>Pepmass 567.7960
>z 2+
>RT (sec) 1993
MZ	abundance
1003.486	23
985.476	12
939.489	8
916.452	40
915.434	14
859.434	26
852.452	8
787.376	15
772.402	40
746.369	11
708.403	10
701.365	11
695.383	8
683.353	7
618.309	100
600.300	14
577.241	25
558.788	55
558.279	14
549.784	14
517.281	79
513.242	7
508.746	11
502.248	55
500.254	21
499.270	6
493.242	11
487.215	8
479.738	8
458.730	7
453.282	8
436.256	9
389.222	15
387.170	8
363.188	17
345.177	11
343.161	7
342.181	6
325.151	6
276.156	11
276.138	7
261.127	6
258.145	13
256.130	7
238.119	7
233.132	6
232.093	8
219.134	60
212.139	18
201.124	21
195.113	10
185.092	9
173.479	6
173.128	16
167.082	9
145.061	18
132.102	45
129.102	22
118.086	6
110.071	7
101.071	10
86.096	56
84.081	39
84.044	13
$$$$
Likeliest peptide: KM[Oxidation]IQPSASGSL
How sure: secure
Mods: oxidation on M2; Chemical formula: C47H83N13O17S; Share of listed intensity explained: 83%; Backbone bonds with an ion: 8 of 10; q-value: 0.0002; Order not shown by the fragments: K1-M2, P5-S6
Labelled peaks:
  84.044 immonium Q-NH3
  84.081 immonium K-NH3
  86.096 immonium L/I
  101.071 immonium Q
  132.102 y1
  145.061 internal-SG
  167.082 internal-PS-H2O
  185.092 internal-PS
  201.124 y2-H2O
  212.139 b2-CH4SO
  219.134 y2
  232.093 internal-SGS
  233.132 internal-M[Oxidation]I-CO
  238.119 internal-PSA-H2O
  256.130 internal-PSA
  258.145 y3-H2O
  261.127 internal-M[Oxidation]I
  276.138 b2
  276.156 y3
  342.181 b6-H2O++
  343.161 internal-PSAS
  345.177 y4-H2O
  363.188 y4
  389.222 b3
  453.282 b4-CH4SO
  458.730 b9++
  487.215 internal-PSASGS
  493.242 b10-H2O++
  499.270 b4-H2O
  500.254 b4-NH3
  502.248 b10++
  517.281 b4
  558.788 parent-H2O++
  600.300 y7-H2O
  618.309 y7
  683.353 b6-H2O
  701.365 b6
  708.403 b7-CH4SO
  746.369 y8
  772.402 b7
  852.452 b9-CH4SO
  859.434 b8
  916.452 b9
  939.489 b10-CH4SO
  985.476 b10-H2O
  1003.486 b10

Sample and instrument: The sample was taken from Homo sapiens. Experimental condition: run type: fraction series; strain: SK-N-MC expressing HLA-A*02:01; material: cells; health: Ewing sarcoma; treatment: interferon gamma; dose: 100 IU/mL; time: 24 h; extract: HLA class I peptides (bb7.2 immunoprecipitation); fraction: 4. Protease treatment was omitted before the peptides were measured. Recorded with HCD fragmentation (instrument: Orbitrap Fusion).